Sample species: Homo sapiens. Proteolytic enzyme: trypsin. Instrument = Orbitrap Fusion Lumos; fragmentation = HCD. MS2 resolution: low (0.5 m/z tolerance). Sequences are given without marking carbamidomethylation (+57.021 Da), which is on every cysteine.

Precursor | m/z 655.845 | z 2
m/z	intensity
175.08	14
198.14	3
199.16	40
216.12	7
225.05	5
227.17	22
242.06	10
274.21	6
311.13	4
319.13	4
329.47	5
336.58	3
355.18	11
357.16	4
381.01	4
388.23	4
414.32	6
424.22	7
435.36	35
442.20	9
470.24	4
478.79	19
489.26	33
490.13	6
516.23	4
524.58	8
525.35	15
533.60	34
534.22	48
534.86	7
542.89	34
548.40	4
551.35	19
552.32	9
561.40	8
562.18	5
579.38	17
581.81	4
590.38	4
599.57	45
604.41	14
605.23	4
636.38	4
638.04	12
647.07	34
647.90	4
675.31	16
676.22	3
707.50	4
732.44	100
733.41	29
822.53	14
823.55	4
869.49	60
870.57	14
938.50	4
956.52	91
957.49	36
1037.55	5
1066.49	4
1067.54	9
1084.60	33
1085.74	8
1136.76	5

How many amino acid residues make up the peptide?
12 residues in total.

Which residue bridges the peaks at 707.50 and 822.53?
Peak-to-peak difference 115.03; matches aspartate (D), residue mass 115.03.

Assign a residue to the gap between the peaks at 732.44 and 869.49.
Gap: 137.05 | Match: histidine (H) | Residue mass: 137.06

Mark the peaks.
y1 +R (175.08), y2 +V (274.21), y3 +N (388.23), y4 +T (489.26), y5 +D (604.41), y6 +A (675.31), y7 +G (732.44), y8 +H (869.49), y8^2+ (435.36), y9 +S (956.52), y9^2+ (478.79), y10 +Q (1084.60), y10^2+ (542.89), y11^2+ +L (599.57), b2 +LL (227.17), b3 +Q (355.18), b4 +S (442.20), b5 +H (579.38), b6 +G (636.38), b7 +A (707.50), b8 +D (822.53), b10 +TN (1037.55), b11 +V (1136.76), y9-18 (938.50), y10-18 (1066.49), y10-17 (1067.54), y11-18^2+ (590.38), b4-18 (424.22), b5-18 (561.40), a2 (199.16), a4 (414.32), a5 (551.35), p-18^2+ (647.07), y4 iso1 (490.13), y5 iso1 (605.23), y6 iso1 (676.22), y7 iso1 (733.41), b8 iso1 (823.55), y8 iso1 (870.57), y9 iso1 (957.49), y10 iso1 (1085.74)

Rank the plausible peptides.
LLQSHGADTNVR
Conf.: confident, 99%

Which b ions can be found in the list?
b2, b3, b4, b5, b6, b7, b8, b10 and b11.

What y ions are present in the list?
y1, y2, y3, y4, y5, y6, y7, y8, y9, y10 and y11.

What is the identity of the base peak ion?
What appears at m/z 732.44 is y7, namely the last 7 residues (GADTNVR), charge 1+.

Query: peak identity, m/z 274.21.
The signal at m/z 274.21 is annotated y2: the last 2 residues (VR), charge 1+.